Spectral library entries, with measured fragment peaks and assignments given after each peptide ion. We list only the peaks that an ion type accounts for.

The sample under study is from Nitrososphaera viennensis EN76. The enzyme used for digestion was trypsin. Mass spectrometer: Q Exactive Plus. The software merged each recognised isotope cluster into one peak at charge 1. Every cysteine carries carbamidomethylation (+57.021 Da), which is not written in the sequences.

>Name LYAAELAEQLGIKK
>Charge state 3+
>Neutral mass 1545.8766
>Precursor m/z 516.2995
Ion m/z;norm. int.;ion
115.087;16.3;internal AA-CO
129.102;31.0;y1-H2O+
136.076;100.0;imm. Y
143.082;16.6;internal AA
147.113;4.7;y1+
201.086;7.4;internal AE
207.113;3.1;internal YA-CO
235.107;8.4;internal YA
243.134;2.6;internal EL
249.160;67.7;a2+
272.124;18.8;internal AAE
275.206;10.9;y2+
277.155;19.3;b2+
314.171;6.1;internal AEL
558.402;6.6;y5+
635.872;5.3;y12++
686.459;4.1;y6+
815.499;16.1;y7+
886.533;30.4;y8+
999.621;5.0;y9+
END
Probability: 99%

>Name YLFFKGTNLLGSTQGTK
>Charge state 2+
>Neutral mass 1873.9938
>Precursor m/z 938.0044
Ion m/z;norm. int.;ion
129.102;50.4;y1-H2O+
130.086;2.5;y1-NH3+
136.076;19.3;imm. Y
147.113;6.8;y1+
230.151;1.1;y2-H2O+
248.160;6.9;y2+
249.160;37.1;a2+
261.159;4.8;internal LF
267.149;10.4;internal FF-CO
276.171;22.7;internal FK
277.154;77.9;b2+
295.144;6.4;internal FF
305.182;21.6;y3+
408.228;1.4;internal LFF
416.216;4.2;y4-NH3+
423.239;3.5;internal FFK
424.223;53.1;b3+
433.240;7.0;y4+
534.288;10.4;y5+
543.298;7.8;a4+
571.293;5.2;b4+
621.318;7.5;y6+
660.326;1.5;y7-H2O+
678.342;38.6;y7+
699.389;1.9;b5+
756.408;5.8;b6+
791.425;23.6;y8+
857.452;3.5;b7+
904.510;12.6;y9+
1018.552;14.4;y10+
1084.588;2.4;b9+
1119.601;10.7;y11+
1158.614;4.3;y12-H2O+
1159.597;3.8;y12-NH3+
1176.621;100.0;y12+
1197.661;1.4;b10+
1254.697;1.8;b11+
1286.701;1.6;y13-H2O+
1304.716;54.1;y13+
1451.783;21.9;y14+
1598.856;31.4;y15+
1711.938;2.9;y16+
1875.003;83.1;prec+
END
Probability: 99%

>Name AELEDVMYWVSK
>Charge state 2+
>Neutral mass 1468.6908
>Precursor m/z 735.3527
Ion m/z;norm. int.;ion
102.055;15.1;imm. E
129.102;9.3;y1-H2O+
130.087;2.1;y1-NH3+
136.076;2.9;imm. Y
147.113;8.9;y1+
159.091;4.8;imm. W
173.092;54.0;a2+
187.108;3.9;internal VS
201.087;100.0;b2+
215.104;1.2;internal DV
215.139;22.1;internal EL-CO
216.135;4.1;y2-H2O+
225.123;2.2;internal EL-H2O
234.145;31.9;y2+
243.134;25.0;internal EL
245.078;4.0;internal ED
286.177;3.0;a3+
295.110;2.7;internal MY
314.171;18.0;b3+
333.213;19.1;y3+
344.146;4.0;internal EDV
346.144;4.4;internal DVM
350.149;5.6;internal YW
358.160;19.6;internal LED
394.179;2.3;internal VMY
443.212;2.6;b4+
449.220;1.8;internal YWV
457.229;2.3;internal LEDV
475.184;1.2;internal EDVM
481.189;11.1;internal MYW
509.204;5.3;internal DVMY
519.292;29.0;y4+
540.232;1.4;b5-H2O+
558.237;1.3;b5+
580.258;5.0;internal VMYW
657.308;1.7;b6+
682.354;23.5;y5+
813.395;35.2;y6+
912.467;13.2;y7+
1027.490;39.2;y8+
1138.519;3.8;y9-H2O+
1156.532;32.8;y9+
1269.615;13.7;y10+
END
Probability: 99%